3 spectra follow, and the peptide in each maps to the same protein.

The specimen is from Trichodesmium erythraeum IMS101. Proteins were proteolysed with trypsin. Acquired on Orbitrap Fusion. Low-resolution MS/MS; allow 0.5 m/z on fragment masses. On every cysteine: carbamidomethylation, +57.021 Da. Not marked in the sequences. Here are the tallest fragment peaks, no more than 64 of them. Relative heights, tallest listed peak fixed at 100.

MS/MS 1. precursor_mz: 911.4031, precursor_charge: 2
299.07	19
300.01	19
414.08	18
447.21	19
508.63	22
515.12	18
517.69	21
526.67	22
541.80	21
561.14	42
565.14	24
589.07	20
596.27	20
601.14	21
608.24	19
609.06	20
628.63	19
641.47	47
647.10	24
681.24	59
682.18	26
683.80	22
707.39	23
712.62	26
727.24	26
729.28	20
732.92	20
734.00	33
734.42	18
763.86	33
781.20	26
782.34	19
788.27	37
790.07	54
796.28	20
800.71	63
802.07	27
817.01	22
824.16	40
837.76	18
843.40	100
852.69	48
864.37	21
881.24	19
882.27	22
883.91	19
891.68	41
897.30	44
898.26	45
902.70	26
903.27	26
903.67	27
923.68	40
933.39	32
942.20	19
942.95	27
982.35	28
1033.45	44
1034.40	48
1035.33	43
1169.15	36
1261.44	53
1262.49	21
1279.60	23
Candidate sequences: {"[Gln->pyro-Glu]-QGMNFGGLHTDFGNSTR": "very high"}
Fragment assignments: {"300.01": "b3", "414.08": "b4", "517.69": "y9 2+", "561.14": "b5", "601.14": "b6-NH3", "647.10": "a7", "681.24": "y6", "682.18": "y6 isotope", "788.27": "b8", "796.28": "y7", "897.30": "y8", "1034.40": "y9", "1261.44": "y12", "1262.49": "y12 isotope"}

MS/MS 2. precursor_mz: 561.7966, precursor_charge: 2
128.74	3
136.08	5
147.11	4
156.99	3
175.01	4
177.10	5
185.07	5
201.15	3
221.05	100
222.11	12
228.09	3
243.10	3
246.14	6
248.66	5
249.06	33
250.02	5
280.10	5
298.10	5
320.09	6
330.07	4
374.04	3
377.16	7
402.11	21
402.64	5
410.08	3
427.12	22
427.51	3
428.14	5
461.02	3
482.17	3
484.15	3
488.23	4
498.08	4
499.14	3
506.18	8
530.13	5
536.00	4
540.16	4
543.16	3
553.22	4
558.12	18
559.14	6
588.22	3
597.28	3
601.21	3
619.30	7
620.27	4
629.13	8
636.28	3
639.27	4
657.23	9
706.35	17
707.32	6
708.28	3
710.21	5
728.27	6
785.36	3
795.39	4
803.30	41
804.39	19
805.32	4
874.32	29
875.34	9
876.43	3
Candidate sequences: {"TFAPSLEMVK": "very high"}
Fragment assignments: {"147.11": "y1", "221.05": "a2", "228.09": "y2-H2O", "246.14": "y2", "249.06": "b2", "320.09": "b3", "377.16": "y3", "402.11": "y7 2+", "488.23": "y4-H2O", "506.18": "y4", "601.21": "y5-H2O", "619.30": "y5", "706.35": "y6", "707.32": "y6 isotope", "728.27": "b7-H2O", "785.36": "y7-H2O", "803.30": "y7", "804.39": "y7 isotope", "874.32": "y8", "875.34": "y8 isotope"}

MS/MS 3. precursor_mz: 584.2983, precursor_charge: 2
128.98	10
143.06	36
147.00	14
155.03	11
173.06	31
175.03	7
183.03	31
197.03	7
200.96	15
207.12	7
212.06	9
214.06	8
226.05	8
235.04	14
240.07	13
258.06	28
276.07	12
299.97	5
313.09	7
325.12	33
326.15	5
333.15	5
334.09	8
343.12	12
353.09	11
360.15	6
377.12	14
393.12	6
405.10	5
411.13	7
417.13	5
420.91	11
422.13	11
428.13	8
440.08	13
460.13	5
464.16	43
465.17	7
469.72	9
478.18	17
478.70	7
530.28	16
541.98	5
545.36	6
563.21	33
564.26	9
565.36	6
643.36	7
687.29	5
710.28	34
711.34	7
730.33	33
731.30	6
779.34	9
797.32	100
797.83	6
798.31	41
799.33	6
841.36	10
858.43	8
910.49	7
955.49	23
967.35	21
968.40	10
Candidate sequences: {"EAGISFVSTEK": "very high"}
Fragment assignments: {"128.98": "y1-H2O", "147.00": "y1", "173.06": "a2", "183.03": "b2-H2O", "200.96": "b2", "240.07": "b3-H2O", "258.06": "b3", "276.07": "y2", "343.12": "a4", "353.09": "b4-H2O", "360.15": "y3-NH3", "377.12": "y3", "440.08": "b5-H2O", "464.16": "y4", "465.17": "y4 isotope", "545.36": "y5-H2O", "563.21": "y5", "564.26": "y5 isotope", "687.29": "b7-NH3", "710.28": "y6", "711.34": "y6 isotope", "779.34": "y7-H2O", "797.32": "y7", "910.49": "y8", "967.35": "y9", "968.40": "y9 isotope"}

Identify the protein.
DegT/DnrJ/EryC1/StrS aminotransferase (Tery_4955, Q10V55).

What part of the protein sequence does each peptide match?
TFAPSLEMVK (111-120), QGMNFGGLHTDFGNSTR (225-241), EAGISFVSTEK (277-287).

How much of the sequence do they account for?
The sequence coverage is 38 of 383 residues, equal to 10%.